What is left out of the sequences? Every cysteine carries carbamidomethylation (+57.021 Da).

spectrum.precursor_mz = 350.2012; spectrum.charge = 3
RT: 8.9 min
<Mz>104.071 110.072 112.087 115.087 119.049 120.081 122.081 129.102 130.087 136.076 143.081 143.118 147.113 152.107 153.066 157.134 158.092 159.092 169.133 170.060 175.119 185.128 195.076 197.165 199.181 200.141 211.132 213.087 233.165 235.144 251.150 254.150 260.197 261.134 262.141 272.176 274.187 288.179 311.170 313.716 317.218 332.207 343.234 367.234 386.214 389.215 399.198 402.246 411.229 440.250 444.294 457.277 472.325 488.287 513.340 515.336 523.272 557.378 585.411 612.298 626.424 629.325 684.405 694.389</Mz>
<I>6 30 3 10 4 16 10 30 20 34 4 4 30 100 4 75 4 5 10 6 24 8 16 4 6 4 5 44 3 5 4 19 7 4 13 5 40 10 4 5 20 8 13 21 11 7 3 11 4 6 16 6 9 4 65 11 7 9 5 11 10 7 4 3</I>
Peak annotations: imm(H) = 110.072; imm(R-NH3) = 112.087; y1-NH3 = 158.092; y1 = 175.119; a2 = 200.141; y2 = 274.187; y3 = 389.215; y4 = 488.287; y5 = 684.405
Proposed peptide: NLHK[Crotonyl]VDVR
Confidence: highly likely
Modified residues: crotonylation on K4 | Formula: C46H77N15O13 | Theoretical neutral mass: 1047.5825 Da | Backbone bonds with an ion: 5 of 7 | Protein match: Large ribosomal subunit protein uL4 (rplD, P60725) | Position in protein: 163-170 | Taxon: Escherichia coli

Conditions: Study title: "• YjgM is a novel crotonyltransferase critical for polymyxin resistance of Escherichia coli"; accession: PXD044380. The material is from Escherichia coli. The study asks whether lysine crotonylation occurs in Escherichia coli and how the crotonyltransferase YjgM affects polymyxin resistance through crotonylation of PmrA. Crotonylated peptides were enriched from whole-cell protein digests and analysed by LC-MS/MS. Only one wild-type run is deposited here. Conditions of this sample: material: whole-cell protein; genotype: wild type; extract: crotonyl-lysine peptide enrichment. Protein cleavage by trypsin. Spectra were acquired by HCD fragmentation; the instrument was Q Exactive.